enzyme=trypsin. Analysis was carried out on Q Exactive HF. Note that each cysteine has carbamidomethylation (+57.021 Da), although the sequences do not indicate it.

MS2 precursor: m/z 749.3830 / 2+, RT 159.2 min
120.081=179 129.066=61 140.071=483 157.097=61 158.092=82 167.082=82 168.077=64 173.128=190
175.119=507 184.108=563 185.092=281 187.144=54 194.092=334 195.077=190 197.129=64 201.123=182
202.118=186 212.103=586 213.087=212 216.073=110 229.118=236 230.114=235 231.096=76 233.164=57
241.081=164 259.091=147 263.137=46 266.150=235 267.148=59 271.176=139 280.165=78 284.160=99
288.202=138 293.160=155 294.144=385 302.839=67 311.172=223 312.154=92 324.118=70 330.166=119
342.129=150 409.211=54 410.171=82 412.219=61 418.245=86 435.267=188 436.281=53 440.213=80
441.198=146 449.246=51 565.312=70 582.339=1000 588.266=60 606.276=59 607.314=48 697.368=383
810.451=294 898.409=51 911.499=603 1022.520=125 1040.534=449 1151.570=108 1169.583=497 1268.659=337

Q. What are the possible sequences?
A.
1) QTVEETLDFFLR - 99%

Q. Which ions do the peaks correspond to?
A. 582.339: y4, 911.499: y7, 212.103: b2-H2O, 175.119: y1, 1169.583: y9, 1040.534: y8, 697.368: y5, 1268.659: y10, 810.451: y6, 229.118: internal VE, 230.114: b2, 311.172: b3-H2O, 213.087: b2-NH3, 173.128: internal TV-CO, 435.267: y3, 202.118: a2, 201.123: internal TV, 120.081: F immonium, 241.081: internal EE-H2O, 259.091: internal EE, 441.198: b4-NH3, 271.176: y2-NH3, 288.202: y2, 1022.520: y8-H2O, 330.166: internal TVE, 1151.570: y9-H2O, 312.154: b3-NH3, 418.245: y3-NH3, 410.171: internal DFF, 158.092: y1-NH3, 440.213: b4-H2O, 231.096: internal ET, 565.312: y4-NH3, 898.409: b8-H2O

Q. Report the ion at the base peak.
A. The annotation at m/z 582.339 is y4, which stands for the last 4 residues (FFLR), charge 1+.

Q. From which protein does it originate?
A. Bifunctional polymyxin resistance protein ArnA (arnA, B4ETL7, Proteus mirabilis), residues 640 to 651.